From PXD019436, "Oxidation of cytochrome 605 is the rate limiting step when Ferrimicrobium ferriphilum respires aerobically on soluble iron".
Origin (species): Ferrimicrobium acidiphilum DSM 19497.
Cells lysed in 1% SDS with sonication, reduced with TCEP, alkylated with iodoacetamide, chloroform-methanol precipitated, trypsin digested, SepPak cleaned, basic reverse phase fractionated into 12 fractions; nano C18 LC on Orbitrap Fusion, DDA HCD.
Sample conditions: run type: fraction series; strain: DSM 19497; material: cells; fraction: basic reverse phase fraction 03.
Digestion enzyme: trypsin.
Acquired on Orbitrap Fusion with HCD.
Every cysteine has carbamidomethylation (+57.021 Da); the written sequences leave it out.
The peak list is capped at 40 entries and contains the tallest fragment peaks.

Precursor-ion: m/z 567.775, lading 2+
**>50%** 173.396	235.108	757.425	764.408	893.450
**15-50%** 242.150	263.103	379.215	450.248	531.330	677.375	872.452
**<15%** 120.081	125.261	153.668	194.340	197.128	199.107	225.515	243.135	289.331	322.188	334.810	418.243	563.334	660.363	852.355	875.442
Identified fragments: 418.24 is y4 | 531.33 is y5 +L | 757.43 is y7 +PE | 379.22 is y7++ | 872.45 is y8 +D | 263.10 is b2 +DF | 235.11 is a2 | 243.14 is EL internal | 120.08 is F immonium
Sequence: DFDPELATAR (prob. 99%)
PTMs: none
Species: Ferrimicrobium acidiphilum